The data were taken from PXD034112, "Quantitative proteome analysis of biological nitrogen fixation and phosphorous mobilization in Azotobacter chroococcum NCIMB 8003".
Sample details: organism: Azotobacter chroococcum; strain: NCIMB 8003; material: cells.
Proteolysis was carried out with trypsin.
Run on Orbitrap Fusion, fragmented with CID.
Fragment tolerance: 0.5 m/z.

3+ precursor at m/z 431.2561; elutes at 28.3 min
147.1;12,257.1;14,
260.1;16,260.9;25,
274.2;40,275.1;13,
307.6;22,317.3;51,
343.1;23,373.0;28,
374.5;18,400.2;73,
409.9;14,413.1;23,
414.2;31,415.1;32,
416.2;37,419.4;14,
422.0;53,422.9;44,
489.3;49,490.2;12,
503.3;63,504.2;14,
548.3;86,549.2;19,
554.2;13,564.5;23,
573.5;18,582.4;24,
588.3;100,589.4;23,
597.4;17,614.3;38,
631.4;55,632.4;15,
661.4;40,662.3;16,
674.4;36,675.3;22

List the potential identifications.
VREYLQDKLK
Probability correct: 0.98

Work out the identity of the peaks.
147.1 -> y(1) +K, 260.1 -> y(2) +L, 503.3 -> y(4) +DK, 631.4 -> y(5) +Q, 373.0 -> y(6)^2 +L, 548.3 -> b(4), 661.4 -> b(5) +L, 573.5 -> b(9)^2, 564.5 -> b(9)-H2O^2, 504.2 -> y(4) 13C, 549.2 -> b(4) 13C, 632.4 -> y(5) 13C, 662.3 -> b(5) 13C

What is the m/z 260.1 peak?
m/z 260.1: y(2), the last 2 residues (LK), charge 1+.

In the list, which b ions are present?
b4, b5 and b9.

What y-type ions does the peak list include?
y1, y2, y4, y5 and y6.